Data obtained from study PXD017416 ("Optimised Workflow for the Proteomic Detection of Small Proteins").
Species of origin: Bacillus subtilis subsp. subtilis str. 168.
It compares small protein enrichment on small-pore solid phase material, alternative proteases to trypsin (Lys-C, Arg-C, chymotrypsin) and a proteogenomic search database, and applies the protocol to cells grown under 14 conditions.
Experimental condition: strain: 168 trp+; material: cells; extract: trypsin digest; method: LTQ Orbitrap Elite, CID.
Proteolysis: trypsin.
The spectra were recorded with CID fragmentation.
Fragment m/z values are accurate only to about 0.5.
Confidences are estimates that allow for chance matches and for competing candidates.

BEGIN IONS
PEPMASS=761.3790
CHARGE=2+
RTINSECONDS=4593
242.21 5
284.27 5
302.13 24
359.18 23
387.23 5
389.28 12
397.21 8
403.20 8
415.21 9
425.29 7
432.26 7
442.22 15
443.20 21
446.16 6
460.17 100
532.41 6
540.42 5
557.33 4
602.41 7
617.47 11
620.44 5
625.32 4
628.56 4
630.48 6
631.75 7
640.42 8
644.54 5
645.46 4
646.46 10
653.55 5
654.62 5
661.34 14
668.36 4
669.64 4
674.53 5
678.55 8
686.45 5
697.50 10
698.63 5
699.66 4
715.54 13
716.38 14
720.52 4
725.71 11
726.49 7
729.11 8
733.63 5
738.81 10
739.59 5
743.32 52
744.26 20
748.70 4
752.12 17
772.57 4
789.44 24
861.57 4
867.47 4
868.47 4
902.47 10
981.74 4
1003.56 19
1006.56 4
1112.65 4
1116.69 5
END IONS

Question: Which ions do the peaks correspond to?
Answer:
ion	m/z
y3 +NNR	403.20
y4 +E	532.41
y5 +E	661.34
y6 +Q	789.44
y7 +I	902.47
y8 +T	1003.56
y9 +L	1116.69
y10^2+ +Y	640.42
b5	620.44
b7 +IQ	861.57
b5-18	602.41
b6-18	715.54

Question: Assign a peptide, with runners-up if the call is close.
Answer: EIYLTIQEENNR
Certainty: very strong

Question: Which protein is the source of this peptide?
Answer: Translational regulator CsrA (csrA, P33911), residues 46 to 57.

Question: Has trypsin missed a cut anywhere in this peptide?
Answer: Missed cleavages: none.